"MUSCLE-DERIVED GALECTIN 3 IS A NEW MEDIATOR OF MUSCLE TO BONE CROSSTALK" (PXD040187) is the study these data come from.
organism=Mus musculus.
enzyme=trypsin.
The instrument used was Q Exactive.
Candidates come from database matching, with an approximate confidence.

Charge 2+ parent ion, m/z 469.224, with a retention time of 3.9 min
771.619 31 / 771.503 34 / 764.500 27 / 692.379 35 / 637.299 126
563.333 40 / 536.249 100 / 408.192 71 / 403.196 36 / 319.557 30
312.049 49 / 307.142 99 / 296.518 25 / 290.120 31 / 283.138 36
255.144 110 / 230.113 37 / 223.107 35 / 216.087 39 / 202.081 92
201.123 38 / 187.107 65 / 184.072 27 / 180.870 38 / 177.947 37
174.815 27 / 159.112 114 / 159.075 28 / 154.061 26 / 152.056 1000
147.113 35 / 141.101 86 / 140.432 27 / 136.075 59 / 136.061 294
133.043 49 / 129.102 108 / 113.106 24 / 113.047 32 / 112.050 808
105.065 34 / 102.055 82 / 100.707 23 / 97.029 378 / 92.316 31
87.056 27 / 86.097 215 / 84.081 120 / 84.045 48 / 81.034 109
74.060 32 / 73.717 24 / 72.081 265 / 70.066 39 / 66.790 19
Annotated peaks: 147.11 (y1 +K) | 307.14 (y2 +C(+57.02)) | 408.19 (y3 +T) | 536.25 (y5 +GA) | 637.30 (y6 +T) | 202.08 (b3 +GGS) | 129.10 (y1-H2O) | 290.12 (y2-NH3) | 403.20 (y8-H2O²⁺) | 184.07 (b3-H2O) | 283.14 (b4-H2O) | 87.06 (a2) | 72.08 (Imm-V) | 74.06 (Imm-T) | 84.08 (Imm-K-NH3) | 133.04 (Imm-C(cam))
Top hit: GGSVTGATC(+57.02)K - 0.95
Modified residues: carbamidomethylation on C9 | Molecular formula: C36H64N12O15S | Explained intensity: 23% | Cleavages seen: 6 of 9 | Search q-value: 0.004 | Observed mass: 936.433 Da